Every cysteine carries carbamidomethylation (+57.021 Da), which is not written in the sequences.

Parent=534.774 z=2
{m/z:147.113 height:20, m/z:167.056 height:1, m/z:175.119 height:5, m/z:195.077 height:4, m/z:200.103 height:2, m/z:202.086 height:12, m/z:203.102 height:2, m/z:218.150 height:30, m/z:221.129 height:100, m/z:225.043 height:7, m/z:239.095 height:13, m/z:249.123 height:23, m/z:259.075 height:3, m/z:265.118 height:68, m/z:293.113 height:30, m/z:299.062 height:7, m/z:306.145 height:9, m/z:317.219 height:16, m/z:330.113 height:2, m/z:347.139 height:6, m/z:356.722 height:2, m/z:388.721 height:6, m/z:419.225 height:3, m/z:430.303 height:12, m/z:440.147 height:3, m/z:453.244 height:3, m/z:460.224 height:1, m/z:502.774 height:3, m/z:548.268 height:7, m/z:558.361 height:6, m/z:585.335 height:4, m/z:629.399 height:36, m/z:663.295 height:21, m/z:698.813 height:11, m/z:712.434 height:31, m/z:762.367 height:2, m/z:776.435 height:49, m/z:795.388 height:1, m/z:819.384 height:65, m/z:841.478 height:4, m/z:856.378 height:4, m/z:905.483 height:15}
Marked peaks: y1 (147.11) | y2 (218.15) | y3 (317.22) | y4 (430.30) | y5 (558.36) | y6 (629.40) | y7 (776.44) | y7++ (388.72) | y8 (905.48) | y8++ (453.24) | b2 (293.11) | b3 (440.15) | y7-CH4SO (712.43) | y7-CH4SO++ (356.72) | y8-CH4SO (841.48) | a2 (265.12) | prec-CH4SO++ (502.77) | internal AQ (200.10) | internal M(+15.99)AQ (347.14) | internal M(+15.99)AQI (460.22)
Shortlist:
1. YEM(+15.99)AQIVAK (confident)
Mods: oxidation on M3 | Share of listed intensity explained: 53% | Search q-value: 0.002 | Order taken from the database: none

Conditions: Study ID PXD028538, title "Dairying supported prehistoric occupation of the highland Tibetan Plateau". Sample conditions: extract: SP3 protein extraction, tryptic peptides. Cleavage enzyme: trypsin. Instrument: Q Exactive.